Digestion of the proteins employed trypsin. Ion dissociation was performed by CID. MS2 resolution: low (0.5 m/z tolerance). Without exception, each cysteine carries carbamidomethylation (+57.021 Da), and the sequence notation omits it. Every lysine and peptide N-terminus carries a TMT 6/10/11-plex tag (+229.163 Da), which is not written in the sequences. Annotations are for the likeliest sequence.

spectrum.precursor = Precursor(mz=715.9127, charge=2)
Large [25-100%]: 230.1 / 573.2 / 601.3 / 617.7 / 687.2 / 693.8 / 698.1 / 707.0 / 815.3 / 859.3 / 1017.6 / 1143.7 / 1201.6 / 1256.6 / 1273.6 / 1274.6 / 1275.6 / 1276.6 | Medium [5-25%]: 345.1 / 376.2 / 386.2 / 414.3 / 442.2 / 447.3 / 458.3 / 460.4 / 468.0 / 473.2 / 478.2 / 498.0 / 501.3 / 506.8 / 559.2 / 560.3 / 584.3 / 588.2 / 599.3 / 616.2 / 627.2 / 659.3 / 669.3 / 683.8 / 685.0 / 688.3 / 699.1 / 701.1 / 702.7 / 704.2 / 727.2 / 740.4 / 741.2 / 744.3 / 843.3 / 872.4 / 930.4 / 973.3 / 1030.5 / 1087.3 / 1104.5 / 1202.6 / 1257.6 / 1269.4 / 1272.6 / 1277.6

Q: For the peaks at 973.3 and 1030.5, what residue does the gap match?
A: The interval measures 57.2 and matches glycine (G), residue mass 57.0.

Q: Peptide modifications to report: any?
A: Negative.

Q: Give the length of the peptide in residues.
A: The peptide is 12 residues long.

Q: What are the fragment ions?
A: 386.2 = a2 | 414.3 = b2 | 458.3 = y4 | 473.2 = a3 | 501.3 = b3 | 559.2 = y5 | 560.3 = a4 | 588.2 = b4 | 599.3 = y6-17 | 616.2 = y6 | 659.3 = a5 | 669.3 = b5-18 | 687.2 = b5 | 688.3 = b5+i | 707.0 = precursor-18^2 | 727.2 = y7-17 | 744.3 = y7 | 815.3 = b6 | 843.3 = y8 | 872.4 = b7 | 930.4 = y9 | 973.3 = b8 | 1017.6 = y10 | 1030.5 = b9 | 1104.5 = y11 | 1143.7 = b10 | 1256.6 = b11 | 1257.6 = b11+i

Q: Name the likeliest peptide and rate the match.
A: PSSSVQGTGLIR (confidence 99%)

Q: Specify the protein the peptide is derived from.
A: Rho GTPase-activating protein 12 (ARHGAP12, Q8IWW6), residues 119 to 130.

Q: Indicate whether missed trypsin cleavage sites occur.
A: No, none.

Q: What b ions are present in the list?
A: b2, b3, b4, b5, b6, b7, b8, b9, b10 and b11.

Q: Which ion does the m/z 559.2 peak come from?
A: mz=559.2; ion=y5; description=the last 5 residues (TGLIR), charge 1+